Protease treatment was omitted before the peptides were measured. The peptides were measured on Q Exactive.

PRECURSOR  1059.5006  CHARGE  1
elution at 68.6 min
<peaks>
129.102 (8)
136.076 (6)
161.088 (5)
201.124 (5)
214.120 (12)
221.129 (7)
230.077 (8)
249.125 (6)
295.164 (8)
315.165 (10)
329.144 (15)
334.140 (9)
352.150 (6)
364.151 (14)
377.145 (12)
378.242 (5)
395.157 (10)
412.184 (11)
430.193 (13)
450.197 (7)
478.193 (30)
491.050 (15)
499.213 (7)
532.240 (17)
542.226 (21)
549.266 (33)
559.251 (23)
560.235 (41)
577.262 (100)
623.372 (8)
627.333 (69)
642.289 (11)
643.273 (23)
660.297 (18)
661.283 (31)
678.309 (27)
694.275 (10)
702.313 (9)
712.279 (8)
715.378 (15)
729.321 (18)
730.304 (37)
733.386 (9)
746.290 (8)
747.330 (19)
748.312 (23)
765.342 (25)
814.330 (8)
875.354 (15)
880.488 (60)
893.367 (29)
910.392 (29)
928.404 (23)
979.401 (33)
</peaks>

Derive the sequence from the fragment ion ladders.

Precursor at m/z 1059.5006 and 1+, hence neutral mass 1058.493 Da.

The b ions, taken from the N-terminus, build up from a proton (1.007):
b2 249.125: +248.118 = a gap that fits F + T (order open)
b3 364.151: +115.026 = D
b4 478.193: +114.042 = N
b5 577.262: +99.069 = V
b6 678.309: +101.047 = T
b7 765.342: +87.033 = S
b8 928.404: +163.062 = Y
Between the last b ion and the whole peptide (MH+ - H2O): 113.09 = L/I

Sequence with mass gaps: <248.118>DNVTSYL. I and L are not distinguished.

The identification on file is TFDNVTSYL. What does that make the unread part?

Gap 248.118 -> TF (248.116)
The peptide's calculated mass is 1058.492 Da.

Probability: 99%
Assigned peaks:
577.262: b5
560.235: b5-NH3
549.266: a5
661.283: b6-NH3
478.193: b4
910.392: b8-H2O
678.309: b6
765.342: b7
928.404: b8
559.251: b5-H2O
748.312: b7-NH3
747.330: b7-H2O
660.297: b6-H2O
329.144: DNV internal
364.151: b3
430.193: DNVT internal
214.120: NV internal
377.145: FDN internal
315.165: NVT internal
334.140: TSY-H2O internal
295.164: y2
230.077: DN internal
221.129: a2
450.197: a4
136.076: Y immonium
249.125: b2
352.150: TSY internal
201.124: VT internal